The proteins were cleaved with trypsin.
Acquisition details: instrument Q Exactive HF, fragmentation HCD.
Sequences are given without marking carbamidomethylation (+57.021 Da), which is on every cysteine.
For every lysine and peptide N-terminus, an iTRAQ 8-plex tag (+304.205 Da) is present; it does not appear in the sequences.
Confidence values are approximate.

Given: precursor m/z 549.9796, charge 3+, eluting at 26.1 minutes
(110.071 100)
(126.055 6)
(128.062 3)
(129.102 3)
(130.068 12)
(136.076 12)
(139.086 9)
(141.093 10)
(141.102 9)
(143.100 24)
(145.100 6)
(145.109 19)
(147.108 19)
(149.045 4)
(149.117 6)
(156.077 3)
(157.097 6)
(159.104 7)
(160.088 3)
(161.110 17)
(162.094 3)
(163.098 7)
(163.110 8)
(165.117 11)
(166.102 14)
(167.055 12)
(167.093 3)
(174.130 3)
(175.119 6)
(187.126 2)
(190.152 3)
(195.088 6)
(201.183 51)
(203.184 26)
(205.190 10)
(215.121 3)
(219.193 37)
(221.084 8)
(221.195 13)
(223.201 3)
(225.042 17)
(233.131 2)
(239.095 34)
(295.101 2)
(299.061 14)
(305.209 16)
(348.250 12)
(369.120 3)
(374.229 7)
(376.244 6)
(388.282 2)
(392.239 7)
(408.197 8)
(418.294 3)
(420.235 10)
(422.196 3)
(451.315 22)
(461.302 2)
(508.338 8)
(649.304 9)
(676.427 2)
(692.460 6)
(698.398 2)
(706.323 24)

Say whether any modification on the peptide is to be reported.
No, nothing to report.

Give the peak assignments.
[(110.071, "H immonium"), (706.323, "b4"), (451.315, "y1"), (305.209, "cleaved tag"), (420.235, "b1"), (649.304, "b3"), (508.338, "y2"), (392.239, "a1"), (692.460, "y4"), (422.196, "b5^2")]

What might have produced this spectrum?
DNDGHLALGK
P(correct): 99%

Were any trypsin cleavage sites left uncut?
Missed cleavages: none.

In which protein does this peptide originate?
Glutathione S-transferase S1 (GstS1, P41043), residues 185 to 194.